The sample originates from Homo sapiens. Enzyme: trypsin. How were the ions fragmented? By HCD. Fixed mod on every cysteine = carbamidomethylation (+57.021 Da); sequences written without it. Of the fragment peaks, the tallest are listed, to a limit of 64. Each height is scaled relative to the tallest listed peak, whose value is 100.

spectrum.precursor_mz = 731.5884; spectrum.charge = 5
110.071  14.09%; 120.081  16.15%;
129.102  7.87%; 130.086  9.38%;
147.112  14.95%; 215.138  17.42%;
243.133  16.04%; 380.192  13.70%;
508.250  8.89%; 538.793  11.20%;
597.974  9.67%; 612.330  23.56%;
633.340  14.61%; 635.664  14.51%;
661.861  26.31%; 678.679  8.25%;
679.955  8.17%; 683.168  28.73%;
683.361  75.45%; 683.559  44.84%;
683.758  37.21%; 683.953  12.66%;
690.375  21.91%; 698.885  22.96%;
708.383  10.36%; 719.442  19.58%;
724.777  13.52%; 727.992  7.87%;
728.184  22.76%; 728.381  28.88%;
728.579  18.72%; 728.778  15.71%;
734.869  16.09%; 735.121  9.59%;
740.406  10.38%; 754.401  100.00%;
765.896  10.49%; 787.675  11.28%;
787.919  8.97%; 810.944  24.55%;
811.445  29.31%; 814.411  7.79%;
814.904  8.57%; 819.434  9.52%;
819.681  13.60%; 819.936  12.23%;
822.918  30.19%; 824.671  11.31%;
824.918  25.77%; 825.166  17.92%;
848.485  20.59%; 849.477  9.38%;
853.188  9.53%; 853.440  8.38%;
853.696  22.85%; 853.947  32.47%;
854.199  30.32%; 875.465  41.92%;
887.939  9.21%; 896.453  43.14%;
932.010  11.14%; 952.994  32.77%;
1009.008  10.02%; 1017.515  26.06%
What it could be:
1. LEHQGIRIEFVGQIELFNDKSNTHEFVNLVK (0.99)
Theoretical neutral mass: 3652.9002 Da
Error: +1.5 ppm
Intensity explained: 58%
Precursor neutral mass: 3652.906 Da
Residues whose order the peaks leave open: L1-E2, G5-E9, K20-H24, F26-V30
Peak assignments:
  147.112 y1
  719.442 y6
  848.485 y7
  708.383 y12^2
  765.896 y13^2
  822.918 y14^2
  896.453 y15^2
  597.974 y15^3
  952.994 y16^2
  635.664 y16^3
  1017.515 y17^2
  678.679 y17^3
  243.133 b2
  380.192 b3
  508.250 b4
  538.793 b9^2
  612.330 b10^2
  661.861 b11^2
  690.375 b12^2
  754.401 b13^2
  810.944 b14^2
  875.465 b15^2
  932.010 b16^2
  129.102 y1-H2O
  130.086 y1-NH3
  814.411 y14-NH3^2
  887.939 y15-NH3^2
  1009.008 y17-NH3^2
  215.138 a2
  728.184 precursor-NH3^5
  110.071 imm H
  120.081 imm F
  728.381 precursor-NH3^5 iso1
  728.579 precursor-NH3^5 iso2
  728.778 precursor-NH3^5 iso3
  811.445 b14^2 iso1